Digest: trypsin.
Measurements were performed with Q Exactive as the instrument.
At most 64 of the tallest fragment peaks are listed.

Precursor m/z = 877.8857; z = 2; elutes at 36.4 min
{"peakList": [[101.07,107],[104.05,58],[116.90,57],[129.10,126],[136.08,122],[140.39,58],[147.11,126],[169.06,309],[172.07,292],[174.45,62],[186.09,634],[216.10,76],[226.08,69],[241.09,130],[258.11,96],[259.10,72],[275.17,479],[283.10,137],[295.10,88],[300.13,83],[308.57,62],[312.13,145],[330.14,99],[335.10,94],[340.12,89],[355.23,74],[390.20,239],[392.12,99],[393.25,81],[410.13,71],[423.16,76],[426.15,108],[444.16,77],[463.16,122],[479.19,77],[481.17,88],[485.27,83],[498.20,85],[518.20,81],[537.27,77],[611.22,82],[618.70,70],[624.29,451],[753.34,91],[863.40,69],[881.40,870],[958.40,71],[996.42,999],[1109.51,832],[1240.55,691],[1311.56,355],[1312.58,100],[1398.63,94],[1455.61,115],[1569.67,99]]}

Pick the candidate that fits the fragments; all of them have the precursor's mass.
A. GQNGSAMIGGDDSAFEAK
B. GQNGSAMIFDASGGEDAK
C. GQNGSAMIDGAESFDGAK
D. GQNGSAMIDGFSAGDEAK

The answer is GQNGSAMIDGAESFDGAK, option C. Number of matched b and y ions: 8 for A, 8 for B, 14 for C and 9 for D.

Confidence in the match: 0.99
What each peak is: 101.07 imm(Q), 104.05 imm(M), 129.10 y1-18, 147.11 y1, 169.06 b2-17, 172.07 internal NG, 186.09 b2, 216.10 internal GSA, 241.09 internal NGS-18, 258.11 internal GAE, 259.10 internal NGS, 275.17 y3, 283.10 b3-17, 300.13 b3, 330.14 internal NGSA, 340.12 b4-17, 390.20 y4, 498.20 b6-17, 537.27 y5, 624.29 y6, 753.34 y7, 863.40 y9-18, 881.40 y9, 996.42 y10, 1109.51 y11, 1240.55 y12, 1398.63 y14, 1569.67 y16